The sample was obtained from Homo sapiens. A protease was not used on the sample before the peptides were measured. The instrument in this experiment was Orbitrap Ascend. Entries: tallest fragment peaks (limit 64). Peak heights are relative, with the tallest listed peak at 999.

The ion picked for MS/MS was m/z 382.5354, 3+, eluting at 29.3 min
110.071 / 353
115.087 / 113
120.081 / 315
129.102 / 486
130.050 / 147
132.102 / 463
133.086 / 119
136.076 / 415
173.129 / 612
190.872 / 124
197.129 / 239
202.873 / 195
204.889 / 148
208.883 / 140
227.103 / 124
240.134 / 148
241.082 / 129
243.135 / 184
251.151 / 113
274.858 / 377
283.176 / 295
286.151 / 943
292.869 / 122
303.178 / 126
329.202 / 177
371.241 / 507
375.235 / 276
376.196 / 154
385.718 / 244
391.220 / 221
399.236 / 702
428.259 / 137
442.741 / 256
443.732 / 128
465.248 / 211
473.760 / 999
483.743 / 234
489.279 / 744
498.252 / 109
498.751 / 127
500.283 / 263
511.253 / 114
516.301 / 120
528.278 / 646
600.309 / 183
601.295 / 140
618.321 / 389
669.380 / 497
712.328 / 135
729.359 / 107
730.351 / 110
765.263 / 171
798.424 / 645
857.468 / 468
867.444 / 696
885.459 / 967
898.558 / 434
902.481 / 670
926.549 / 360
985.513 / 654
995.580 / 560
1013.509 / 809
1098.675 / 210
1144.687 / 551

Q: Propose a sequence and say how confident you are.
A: REIEENSRL - 0.99

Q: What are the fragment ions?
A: 132.102: y1+, 375.235: y3+, 489.279: y4+, 618.321: y5+, 286.151: b2+, 399.236: b3+, 528.278: b4+, 600.309: y5-H2O+, 601.295: y5-NH3+, 729.359: y6-H2O+, 511.253: b4-NH3+, 498.751: b8-H2O++, 371.241: a3+, 500.283: a4+

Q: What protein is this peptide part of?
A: Pyridoxal-dependent decarboxylase domain-containing protein 1 (PDXDC1, Q6P996), residues 597 to 605.

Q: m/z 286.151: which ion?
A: m/z 286.151: b2+, the first 2 residues (RE), charge 1+.